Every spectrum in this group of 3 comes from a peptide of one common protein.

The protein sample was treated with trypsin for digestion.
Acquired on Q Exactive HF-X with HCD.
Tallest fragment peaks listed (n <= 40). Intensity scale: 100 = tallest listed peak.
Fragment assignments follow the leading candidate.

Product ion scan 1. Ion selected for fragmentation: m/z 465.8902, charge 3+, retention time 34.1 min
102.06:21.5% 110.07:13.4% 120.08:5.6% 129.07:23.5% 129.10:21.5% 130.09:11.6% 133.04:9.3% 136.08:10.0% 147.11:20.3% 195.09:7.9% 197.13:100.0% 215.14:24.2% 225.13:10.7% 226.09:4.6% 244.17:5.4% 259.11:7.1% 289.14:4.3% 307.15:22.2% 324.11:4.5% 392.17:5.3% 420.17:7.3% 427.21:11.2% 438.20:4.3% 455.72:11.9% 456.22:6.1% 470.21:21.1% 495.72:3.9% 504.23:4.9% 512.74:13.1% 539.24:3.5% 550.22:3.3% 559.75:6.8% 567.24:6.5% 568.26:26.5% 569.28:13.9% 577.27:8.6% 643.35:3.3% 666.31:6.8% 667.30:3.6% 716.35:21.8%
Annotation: 147.11 = y1 +K, 307.15 = y2 +C(cam), 470.21 = y3 +Y, 569.28 = y4 +V, 716.35 = y5 +F, 427.21 = y6++ +H, 455.72 = y7++ +G, 512.74 = y8++ +N, 577.27 = y9++ +E, 129.10 = y1-H2O, 130.09 = y1-NH3, 289.14 = y2-H2O, 504.23 = y8-NH3++, 568.26 = y9-H2O++, 225.13 = b2-H2O, 102.06 = a1, 215.14 = a2, 195.09 = internal-GH, 324.11 = internal-YC(cam), 110.07 = imm(H), 120.08 = imm(F), 133.04 = imm(C(cam)), 136.08 = imm(Y)
Putative peptide: EIENGHFVYC(cam)K
Confidence in the match: firm, 99%

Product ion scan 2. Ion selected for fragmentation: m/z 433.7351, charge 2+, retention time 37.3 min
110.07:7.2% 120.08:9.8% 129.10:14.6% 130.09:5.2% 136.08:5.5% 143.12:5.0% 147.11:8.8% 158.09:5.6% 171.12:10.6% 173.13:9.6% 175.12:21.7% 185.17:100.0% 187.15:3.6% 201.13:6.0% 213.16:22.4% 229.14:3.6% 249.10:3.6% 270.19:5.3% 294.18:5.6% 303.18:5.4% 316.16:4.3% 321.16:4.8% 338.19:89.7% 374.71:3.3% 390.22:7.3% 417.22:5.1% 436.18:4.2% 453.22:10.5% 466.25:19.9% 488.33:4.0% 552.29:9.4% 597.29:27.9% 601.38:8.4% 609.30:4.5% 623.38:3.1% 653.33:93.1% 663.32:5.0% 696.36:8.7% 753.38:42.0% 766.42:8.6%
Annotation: 175.12 = y1 +R, 303.18 = y3 +AG, 466.25 = y4 +Y, 597.29 = y5 +M, 696.36 = y6 +V, 753.38 = y7 +G, 171.12 = b2 +IG, 270.19 = b3 +V, 158.09 = y1-NH3, 143.12 = a2, 136.08 = imm(Y)
Putative peptide: IGVMYAGR
Confidence in the match: good, 90%

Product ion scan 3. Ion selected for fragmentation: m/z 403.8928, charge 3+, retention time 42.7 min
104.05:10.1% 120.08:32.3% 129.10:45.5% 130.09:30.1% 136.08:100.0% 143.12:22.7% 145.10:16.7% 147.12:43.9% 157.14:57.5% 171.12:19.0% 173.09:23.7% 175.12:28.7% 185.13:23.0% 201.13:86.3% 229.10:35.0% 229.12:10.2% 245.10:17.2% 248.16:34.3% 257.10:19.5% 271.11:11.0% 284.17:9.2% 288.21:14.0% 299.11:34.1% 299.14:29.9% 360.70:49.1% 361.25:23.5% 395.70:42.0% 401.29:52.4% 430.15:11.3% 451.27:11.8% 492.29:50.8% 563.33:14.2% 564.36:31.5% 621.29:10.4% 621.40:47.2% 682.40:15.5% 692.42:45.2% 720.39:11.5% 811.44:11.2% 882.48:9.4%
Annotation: 147.12 = y1 +K, 284.17 = y2 +H, 682.40 = y6, 811.44 = y7 +E, 882.48 = y8 +A, 229.12 = b2 +DI, 129.10 = y1-H2O, 130.09 = y1-NH3, 201.13 = a2
Putative peptide: DIVAEGIDIHK
Confidence in the match: firm, 99%

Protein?
ABC transporter ATP-binding protein (oppF, A0A1D2KE04, Brochothrix thermosphacta).

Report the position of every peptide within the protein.
DIVAEGIDIHK (112-122), IGVMYAGR (225-232), EIENGHFVYCK (291-301).

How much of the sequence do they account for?
They cover 30 of 322 residues (9%).